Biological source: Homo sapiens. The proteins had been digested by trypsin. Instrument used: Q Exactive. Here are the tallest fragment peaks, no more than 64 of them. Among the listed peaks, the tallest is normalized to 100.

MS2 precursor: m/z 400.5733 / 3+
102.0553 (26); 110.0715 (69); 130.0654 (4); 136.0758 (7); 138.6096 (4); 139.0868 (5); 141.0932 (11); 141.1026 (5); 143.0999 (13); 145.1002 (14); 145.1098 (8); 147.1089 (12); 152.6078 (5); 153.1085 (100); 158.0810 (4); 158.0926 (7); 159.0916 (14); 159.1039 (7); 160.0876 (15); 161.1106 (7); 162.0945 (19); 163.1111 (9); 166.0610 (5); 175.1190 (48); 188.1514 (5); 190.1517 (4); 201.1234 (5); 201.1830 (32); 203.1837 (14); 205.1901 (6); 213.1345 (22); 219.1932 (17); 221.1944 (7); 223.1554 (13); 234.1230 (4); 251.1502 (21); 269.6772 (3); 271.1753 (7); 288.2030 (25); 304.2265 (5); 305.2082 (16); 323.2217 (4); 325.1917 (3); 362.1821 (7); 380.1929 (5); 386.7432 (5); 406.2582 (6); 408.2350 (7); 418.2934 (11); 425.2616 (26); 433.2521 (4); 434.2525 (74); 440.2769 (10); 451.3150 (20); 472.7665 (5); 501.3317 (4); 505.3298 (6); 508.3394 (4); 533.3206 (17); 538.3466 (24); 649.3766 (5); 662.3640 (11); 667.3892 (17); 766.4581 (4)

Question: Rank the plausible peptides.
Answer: [+304.2054]-EVELHLR [99%]

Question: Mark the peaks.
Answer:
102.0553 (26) imm(E); 110.0715 (69) imm(H); 130.0654 (4) n/a; 136.0758 (7) n/a; 138.6096 (4) n/a; 139.0868 (5) n/a; 141.0932 (11) n/a; 141.1026 (5) n/a; 143.0999 (13) n/a; 145.1002 (14) n/a; 145.1098 (8) n/a; 147.1089 (12) n/a; 152.6078 (5) n/a; 153.1085 (100) n/a; 158.0810 (4) n/a; 158.0926 (7) y1-NH3+; 159.0916 (14) n/a; 159.1039 (7) n/a; 160.0876 (15) n/a; 161.1106 (7) n/a; 162.0945 (19) n/a; 163.1111 (9) n/a; 166.0610 (5) n/a; 175.1190 (48) y1+; 188.1514 (5) n/a; 190.1517 (4) n/a; 201.1234 (5) n/a; 201.1830 (32) n/a; 203.1837 (14) n/a; 205.1901 (6) n/a; 213.1345 (22) y3++; 219.1932 (17) n/a; 221.1944 (7) n/a; 223.1554 (13) int(LH-CO); 234.1230 (4) n/a; 251.1502 (21) int(LH); 269.6772 (3) y4++; 271.1753 (7) y2-NH3+; 288.2030 (25) y2+; 304.2265 (5) n/a; 305.2082 (16) n/a; 323.2217 (4) n/a; 325.1917 (3) y5-H2O++; 362.1821 (7) int(ELH-H2O); 380.1929 (5) int(ELH); 386.7432 (5) n/a; 406.2582 (6) a1+; 408.2350 (7) y3-NH3+; 418.2934 (11) n/a; 425.2616 (26) y3+; 433.2521 (4) n/a; 434.2525 (74) b1+; 440.2769 (10) n/a; 451.3150 (20) n/a; 472.7665 (5) n/a; 501.3317 (4) n/a; 505.3298 (6) a2+; 508.3394 (4) n/a; 533.3206 (17) b2+; 538.3466 (24) y4+; 649.3766 (5) y5-H2O+; 662.3640 (11) b3+; 667.3892 (17) y5+; 766.4581 (4) y6+

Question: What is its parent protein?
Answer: Laminin subunit alpha-3 (LAMA3, Q16787), residues 941 to 947.

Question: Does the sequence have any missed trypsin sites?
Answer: None present.

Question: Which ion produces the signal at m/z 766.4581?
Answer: mz=766.4581; ion=y6+; description=the last 6 residues (VELHLR), charge 1+